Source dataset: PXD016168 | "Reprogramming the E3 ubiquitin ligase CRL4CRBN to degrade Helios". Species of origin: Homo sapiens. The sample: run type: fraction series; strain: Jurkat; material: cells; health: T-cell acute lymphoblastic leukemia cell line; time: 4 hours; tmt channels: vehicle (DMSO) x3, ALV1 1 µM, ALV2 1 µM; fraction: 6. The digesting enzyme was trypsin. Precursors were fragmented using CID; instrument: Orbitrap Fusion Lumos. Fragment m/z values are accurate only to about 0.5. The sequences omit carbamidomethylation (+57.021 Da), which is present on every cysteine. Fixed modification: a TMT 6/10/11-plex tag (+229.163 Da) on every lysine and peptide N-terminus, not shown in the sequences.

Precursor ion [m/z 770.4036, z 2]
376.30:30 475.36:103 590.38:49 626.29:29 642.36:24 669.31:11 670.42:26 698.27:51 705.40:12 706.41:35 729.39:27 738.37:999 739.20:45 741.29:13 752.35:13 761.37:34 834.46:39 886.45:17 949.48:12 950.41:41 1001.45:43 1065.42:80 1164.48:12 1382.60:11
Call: TM[Oxidation]LDEDDVK
Confidence: near certain
Elemental formula: C59[13C]8H112N12[15N]2O24S
Calculated mass: 1538.7904 Da
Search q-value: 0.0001
Source protein: ATP-dependent RNA helicase DHX8 (DHX8, Q14562)
Protein positions: 132-140
Species: Homo sapiens
Peak identities: {"376.30": "y1", "475.36": "y2", "590.38": "y3", "705.40": "y4", "834.46": "y5", "949.48": "y6", "706.41": "b4", "950.41": "b6", "1065.42": "b7", "1164.48": "b8", "761.37": "prec-H2O^2"}